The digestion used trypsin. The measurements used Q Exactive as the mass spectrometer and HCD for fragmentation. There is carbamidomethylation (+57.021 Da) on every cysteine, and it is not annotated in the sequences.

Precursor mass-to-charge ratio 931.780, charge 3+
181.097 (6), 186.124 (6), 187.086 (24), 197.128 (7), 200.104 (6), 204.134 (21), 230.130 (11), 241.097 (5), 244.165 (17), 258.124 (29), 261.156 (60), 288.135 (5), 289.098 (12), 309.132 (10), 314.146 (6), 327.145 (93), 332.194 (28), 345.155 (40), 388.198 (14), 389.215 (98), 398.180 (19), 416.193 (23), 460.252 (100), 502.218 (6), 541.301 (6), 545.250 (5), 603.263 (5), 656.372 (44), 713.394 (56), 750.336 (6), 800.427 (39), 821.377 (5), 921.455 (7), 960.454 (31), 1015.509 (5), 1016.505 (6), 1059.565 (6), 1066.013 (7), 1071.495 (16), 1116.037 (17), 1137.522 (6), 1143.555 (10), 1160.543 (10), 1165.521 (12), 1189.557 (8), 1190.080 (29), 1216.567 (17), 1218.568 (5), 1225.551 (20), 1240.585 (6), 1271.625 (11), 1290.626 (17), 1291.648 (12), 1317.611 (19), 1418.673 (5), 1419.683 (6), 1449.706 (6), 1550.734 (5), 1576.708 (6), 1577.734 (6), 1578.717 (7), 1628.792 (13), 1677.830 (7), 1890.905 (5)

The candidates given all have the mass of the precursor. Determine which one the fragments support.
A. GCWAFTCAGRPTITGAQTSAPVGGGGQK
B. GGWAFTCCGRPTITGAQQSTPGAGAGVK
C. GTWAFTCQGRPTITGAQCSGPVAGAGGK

C fits best. Tally of matched b and y ions: 2 for A, 1 for B and 19 for C.

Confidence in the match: confident, 99%
Fragment annotation:
* 204.134 = y2
* 261.156 = y3
* 332.194 = y4
* 389.215 = y5
* 460.252 = y6
* 656.372 = y8
* 713.394 = y9
* 800.427 = y10
* 960.454 = y11
* 1216.567 = y14
* 1317.611 = y15
* 1628.792 = y18
* 921.455 = y20++
* 1116.037 = y23++
* 1189.557 = y24++
* 345.155 = b3
* 416.193 = b4
* 1165.521 = b10
* 1577.734 = b14
* 186.124 = y2-H2O
* 1071.495 = y12-NH3
* 327.145 = b3-H2O
* 398.180 = b4-H2O
* 545.250 = b5-H2O
* 388.198 = a4
* 1137.522 = a10
* 197.128 = PV internal
* 200.104 = AQ internal
* 230.130 = WA-CO internal
* 258.124 = WA internal
* 288.135 = TW internal
* 289.098 = CQ internal
* 502.218 = CQGR internal
* 541.301 = PTITGA internal